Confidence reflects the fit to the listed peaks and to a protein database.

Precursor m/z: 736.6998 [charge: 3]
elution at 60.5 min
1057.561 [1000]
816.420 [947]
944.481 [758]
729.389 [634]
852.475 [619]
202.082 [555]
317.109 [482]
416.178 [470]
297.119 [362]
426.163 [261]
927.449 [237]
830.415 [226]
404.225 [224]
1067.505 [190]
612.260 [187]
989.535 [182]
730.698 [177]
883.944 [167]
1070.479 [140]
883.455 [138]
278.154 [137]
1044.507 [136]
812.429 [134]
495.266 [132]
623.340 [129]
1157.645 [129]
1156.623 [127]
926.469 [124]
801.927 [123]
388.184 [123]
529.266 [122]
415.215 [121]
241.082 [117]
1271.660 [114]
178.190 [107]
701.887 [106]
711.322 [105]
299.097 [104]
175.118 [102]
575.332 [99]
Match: QGQEYEAGGSVIHPLNLHMK - 90%
Formula: C96H150N28O30S
Theoretical neutral mass: 2207.0793 Da
Share of listed intensity explained: 29%
Cleavages seen: 7 of 19
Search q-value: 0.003
Protein: Prenylcysteine oxidase 1 (PCYOX1, Q9UHG3)
Location: 81-100
Residues the ladder does not order: Q1-E4, E6-A7, G8-I12, P14-L17, M19-K20
Peak annotations: 202.082 -> internal-GGS | 278.154 -> y2 | 297.119 -> b3-NH3 | 415.215 -> y3 | 426.163 -> b4-NH3 | 495.266 -> y8++ | 575.332 -> internal-PLNLH | 701.887 -> y13++ | 730.698 -> precursor-H2O+++ | 801.927 -> y15++ | 852.475 -> y7 | 883.455 -> y16++ | 989.535 -> y8

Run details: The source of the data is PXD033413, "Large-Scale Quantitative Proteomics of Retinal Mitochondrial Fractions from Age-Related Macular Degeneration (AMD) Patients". This one is from Homo sapiens. Sample conditions: material: retinal pigment epithelium, organelle-enriched fraction; clinical group: early AMD (Minnesota Grading System stage 2). The peptides result from digestion with trypsin. Instrument | Orbitrap Fusion Lumos.